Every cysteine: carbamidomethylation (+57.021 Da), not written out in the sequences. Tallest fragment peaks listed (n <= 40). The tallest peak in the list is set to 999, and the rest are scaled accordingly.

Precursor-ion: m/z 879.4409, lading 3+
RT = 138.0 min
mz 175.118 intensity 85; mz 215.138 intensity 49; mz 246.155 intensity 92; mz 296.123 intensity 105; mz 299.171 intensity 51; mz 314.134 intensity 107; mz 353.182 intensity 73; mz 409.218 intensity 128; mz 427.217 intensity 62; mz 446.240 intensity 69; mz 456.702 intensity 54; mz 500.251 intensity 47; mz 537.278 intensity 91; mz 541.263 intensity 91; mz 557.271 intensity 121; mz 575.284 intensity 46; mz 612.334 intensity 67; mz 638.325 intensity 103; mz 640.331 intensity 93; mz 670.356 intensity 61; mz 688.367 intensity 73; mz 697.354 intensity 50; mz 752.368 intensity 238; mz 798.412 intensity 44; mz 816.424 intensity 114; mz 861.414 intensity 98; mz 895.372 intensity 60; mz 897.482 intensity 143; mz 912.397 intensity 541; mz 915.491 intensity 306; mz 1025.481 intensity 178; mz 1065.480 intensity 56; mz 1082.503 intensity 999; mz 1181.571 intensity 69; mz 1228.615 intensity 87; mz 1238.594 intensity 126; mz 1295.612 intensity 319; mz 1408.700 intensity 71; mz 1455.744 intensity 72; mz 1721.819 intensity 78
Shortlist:
1. ELGAFGLQVPSELGGVGLCNTQYAR, secure, 99%
Mods: only the fixed ones | Elemental formula: C115H182N32O37S | Precursor error: -2.1 ppm | Bond coverage: 17 of 24 | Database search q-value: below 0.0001 | Protein match: Very long-chain specific acyl-CoA dehydrogenase, mitochondrial (ACADVL, P49748) | Protein positions: 138-162
Annotated peaks: 175.118 [y1] | 246.155 [y2] | 409.218 [y3] | 537.278 [y4] | 638.325 [y5] | 752.368 [y6] | 912.397 [y7] | 456.702 [y7 2+] | 1025.481 [y8] | 1082.503 [y9] | 1181.571 [y10] | 1238.594 [y11] | 1295.612 [y12] | 1408.700 [y13] | 1721.819 [y16] | 861.414 [y16 2+] | 575.284 [b6] | 688.367 [b7] | 816.424 [b8] | 915.491 [b9] | 1228.615 [b12] | 1455.744 [b15] | 895.372 [y7-NH3] | 1065.480 [y9-NH3] | 353.182 [b4-H2O] | 500.251 [b5-H2O] | 557.271 [b6-H2O] | 670.356 [b7-H2O] | 798.412 [b8-H2O] | 897.482 [b9-H2O] | 215.138 [a2] | 296.123 [internal PSE-H2O] | 299.171 [internal GLQ] | 314.134 [internal PSE] | 427.217 [internal PSEL] | 446.240 [internal FGLQ] | 541.263 [internal PSELGG]

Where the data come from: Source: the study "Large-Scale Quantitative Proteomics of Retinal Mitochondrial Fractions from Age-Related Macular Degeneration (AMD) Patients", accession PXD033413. The sample material stems from Homo sapiens. Recorded for this sample: material: retinal pigment epithelium, organelle-enriched fraction; clinical group: no AMD (Minnesota Grading System stage 1). For digestion, trypsin was used. Recorded on Orbitrap Fusion Lumos.